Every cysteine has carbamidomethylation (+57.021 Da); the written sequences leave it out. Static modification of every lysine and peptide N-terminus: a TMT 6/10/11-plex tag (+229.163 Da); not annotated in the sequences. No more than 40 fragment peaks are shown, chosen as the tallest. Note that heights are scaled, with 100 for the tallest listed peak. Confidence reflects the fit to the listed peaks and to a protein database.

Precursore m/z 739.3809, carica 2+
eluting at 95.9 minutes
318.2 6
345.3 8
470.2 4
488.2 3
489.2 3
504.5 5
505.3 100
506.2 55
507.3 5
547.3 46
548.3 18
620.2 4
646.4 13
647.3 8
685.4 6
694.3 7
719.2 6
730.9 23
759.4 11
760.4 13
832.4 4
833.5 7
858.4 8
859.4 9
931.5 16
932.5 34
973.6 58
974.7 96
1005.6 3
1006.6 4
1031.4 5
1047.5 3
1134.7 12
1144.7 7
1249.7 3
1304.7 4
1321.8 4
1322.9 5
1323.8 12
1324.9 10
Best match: DSDVLVDGLCR
Confidence: confident, 99%
Mods: only the fixed ones | Theoretical neutral mass: 1476.7445 Da | Bond coverage: 6 of 10 | From protein: 5'-3' exoribonuclease (PAPYR_5713, A0ABQ8UGZ1) | Position in protein: 736-746 | Species: Paratrimastix pyriformis
Assignments:
* 318.2 = y2-NH3
* 345.3 = b1
* 488.2 = y4-NH3
* 505.3 = y4
* 547.3 = b3
* 548.3 = b3 13C
* 620.2 = y5
* 646.4 = b4
* 759.4 = b5
* 832.4 = y7
* 858.4 = b6
* 931.5 = y8
* 973.6 = b7

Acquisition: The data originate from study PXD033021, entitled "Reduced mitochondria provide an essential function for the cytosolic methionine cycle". The sample originates from Paratrimastix pyriformis. Recorded for this sample: material: cells; tmt channels: differential centrifugation subcellular fractions (LOPIT). The sample was digested using trypsin. Instrument: Orbitrap Fusion (fragmentation by CID). Expect fragment mass errors of up to 0.5 m/z.